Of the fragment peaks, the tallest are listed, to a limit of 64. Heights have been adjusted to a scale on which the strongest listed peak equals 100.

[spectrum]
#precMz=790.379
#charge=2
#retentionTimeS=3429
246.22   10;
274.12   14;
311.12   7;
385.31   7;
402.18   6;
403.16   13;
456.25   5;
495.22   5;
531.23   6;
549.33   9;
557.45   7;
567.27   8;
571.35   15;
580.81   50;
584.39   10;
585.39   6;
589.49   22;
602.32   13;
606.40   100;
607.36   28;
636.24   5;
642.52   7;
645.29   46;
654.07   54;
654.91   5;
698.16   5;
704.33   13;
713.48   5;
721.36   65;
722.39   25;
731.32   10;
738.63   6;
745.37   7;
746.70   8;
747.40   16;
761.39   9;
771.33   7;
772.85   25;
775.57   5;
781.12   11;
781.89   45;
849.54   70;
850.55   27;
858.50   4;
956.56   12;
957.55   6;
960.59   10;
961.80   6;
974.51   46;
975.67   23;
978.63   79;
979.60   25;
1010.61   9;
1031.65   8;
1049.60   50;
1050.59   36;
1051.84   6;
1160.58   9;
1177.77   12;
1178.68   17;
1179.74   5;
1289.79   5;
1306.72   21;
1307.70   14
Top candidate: SWEQAEKDGFQVR
Estimated probability: 99%
Calculated mass: 1578.7427 Da | Explained intensity: 69% | Cleavages seen: 8 of 12 | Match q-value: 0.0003 | Source protein: Ketol-acid reductoisomerase (NADP(+)) (ilvC, A0A7W0BX68) | Observed mass: 1578.743 Da
Fragment matches:
mz,ion
246.22,a2+
274.12,b2+ or y2+
402.18,y3+
403.16,b3+
531.23,b4+
549.33,y4+
584.39,b5-H2O+
589.49,y10++ or y5-NH3+
602.32,b5+
606.40,y5+
607.36,y5+ iso1
654.07,y11++ or b11++
704.33,y6-NH3+
713.48,b6-H2O+
721.36,y6+
722.39,y6+ iso1
731.32,b6+
849.54,y7+
850.55,y7+ iso1
956.56,b8-H2O+
960.59,y8-H2O+
974.51,b8+
975.67,b8+ iso1
978.63,y8+
979.60,y8+ iso1
1049.60,y9+
1050.59,y9+ iso1
1160.58,b10-H2O+ or y10-NH3+
1177.77,y10+
1178.68,b10+
1179.74,b10+ iso1
1306.72,y11+ or b11+

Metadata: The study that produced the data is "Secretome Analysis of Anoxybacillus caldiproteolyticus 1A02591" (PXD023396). The sample was taken from Thermaerobacillus caldiproteolyticus. Sample details: strain: 1A02591; material: culture supernatant (secretome); medium: casein medium (0.3% casein, 0.2% yeast extract, artificial seawater, pH 7.5); time: 12 h growth at 55°C; extract: TCA/acetone precipitated proteins, trypsin digest; genome: JAEILW000000000. Proteolysis: trypsin. Which instrument and fragmentation? LTQ Orbitrap Elite and CID. The fragment scans are low resolution (about ±0.5 m/z).